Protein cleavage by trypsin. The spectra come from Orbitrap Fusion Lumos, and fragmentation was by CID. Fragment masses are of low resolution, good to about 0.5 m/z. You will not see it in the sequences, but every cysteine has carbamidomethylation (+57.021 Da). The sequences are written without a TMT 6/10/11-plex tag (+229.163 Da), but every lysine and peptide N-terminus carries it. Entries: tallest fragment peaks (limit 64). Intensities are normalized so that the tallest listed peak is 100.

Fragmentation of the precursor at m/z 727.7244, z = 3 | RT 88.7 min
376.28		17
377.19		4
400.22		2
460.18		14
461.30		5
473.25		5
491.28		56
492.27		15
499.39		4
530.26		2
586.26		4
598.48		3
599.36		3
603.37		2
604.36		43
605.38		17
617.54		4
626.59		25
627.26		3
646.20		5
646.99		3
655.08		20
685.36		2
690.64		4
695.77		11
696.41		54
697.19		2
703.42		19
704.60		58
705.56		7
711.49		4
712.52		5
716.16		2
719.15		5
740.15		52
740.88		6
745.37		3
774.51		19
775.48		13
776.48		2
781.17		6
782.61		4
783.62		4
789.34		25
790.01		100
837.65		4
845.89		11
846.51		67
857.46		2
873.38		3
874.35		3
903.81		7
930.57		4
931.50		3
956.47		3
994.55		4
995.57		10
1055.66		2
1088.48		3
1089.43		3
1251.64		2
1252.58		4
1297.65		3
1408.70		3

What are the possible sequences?
NDASQQTNYGVAVLDK (firm)

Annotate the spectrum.
376.28 → y1
377.19 → y1 iso1
473.25 → y2-H2O
491.28 → y2
492.27 → y2 iso1
530.26 → b3
586.26 → y3-H2O
604.36 → y3
605.38 → y3 iso1
626.59 → b9++
655.08 → y10++ or b10++
685.36 → y4-H2O
695.77 → b11-H2O++ or b11-NH3++
703.42 → y4
704.60 → b11++
740.15 → b12++
745.37 → b5
774.51 → y5
789.34 → b13++
845.89 → b14++
873.38 → b6
930.57 → y7
956.47 → b7-H2O
1088.48 → b8
1251.64 → b9

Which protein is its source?
TRAF3-interacting JNK-activating modulator (TRAF3IP3, Q9Y228), residues 177 to 192.

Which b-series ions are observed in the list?
b3, b5, b6, b8, b9, b11, b12, b13 and b14.

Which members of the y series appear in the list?
y1, y2, y3, y4, y5 and y7.

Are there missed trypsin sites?
No, none.